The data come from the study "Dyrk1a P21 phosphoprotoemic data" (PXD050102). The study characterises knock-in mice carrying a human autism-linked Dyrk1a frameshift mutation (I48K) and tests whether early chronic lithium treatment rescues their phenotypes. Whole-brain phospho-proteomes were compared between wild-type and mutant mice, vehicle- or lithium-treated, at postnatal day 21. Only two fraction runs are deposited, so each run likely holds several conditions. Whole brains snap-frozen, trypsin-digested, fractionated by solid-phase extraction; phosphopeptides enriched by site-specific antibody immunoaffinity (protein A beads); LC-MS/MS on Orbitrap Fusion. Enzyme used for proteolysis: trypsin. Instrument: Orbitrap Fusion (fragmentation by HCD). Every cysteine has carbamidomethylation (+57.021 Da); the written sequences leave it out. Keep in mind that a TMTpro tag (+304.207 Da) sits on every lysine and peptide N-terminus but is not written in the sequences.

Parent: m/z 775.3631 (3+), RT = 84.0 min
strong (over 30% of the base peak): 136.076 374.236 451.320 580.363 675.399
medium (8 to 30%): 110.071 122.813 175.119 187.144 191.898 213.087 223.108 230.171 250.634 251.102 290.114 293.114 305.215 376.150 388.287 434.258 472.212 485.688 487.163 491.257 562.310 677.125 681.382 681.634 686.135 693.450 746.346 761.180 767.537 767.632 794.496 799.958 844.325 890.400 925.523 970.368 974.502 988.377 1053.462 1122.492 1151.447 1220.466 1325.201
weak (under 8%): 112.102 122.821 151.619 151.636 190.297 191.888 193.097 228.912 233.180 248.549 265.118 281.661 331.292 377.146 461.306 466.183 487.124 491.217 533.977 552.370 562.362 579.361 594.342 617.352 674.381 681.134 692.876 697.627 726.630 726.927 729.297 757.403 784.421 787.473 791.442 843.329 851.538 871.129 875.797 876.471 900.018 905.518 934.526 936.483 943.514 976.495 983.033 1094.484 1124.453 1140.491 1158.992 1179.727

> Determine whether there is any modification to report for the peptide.
Affirmative: phosphorylation on S1.

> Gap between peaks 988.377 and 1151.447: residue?
A difference of 163.070 is observed; it matches tyrosine (Y), residue mass 163.063.

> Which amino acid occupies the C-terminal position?
Residue: lysine (K).

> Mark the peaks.
- y1, 451.320
- y2, 580.363
- y3, 693.450
- y4, 794.496
- b1, 472.212
- b3, 729.297
- b4, 844.325
- b6, 988.377
- b7, 1151.447
- b4-H3PO4, 746.346
- b6-H3PO4, 890.400
- b6-H2O, 970.368
- b7-H3PO4, 1053.462
- b8-H3PO4, 1140.491
- b8-H2O, 1220.466
- immonium Y, 136.076
- intact tag, 305.215

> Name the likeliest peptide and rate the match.
S[Phospho]PCDSGYSYETIEK (99%)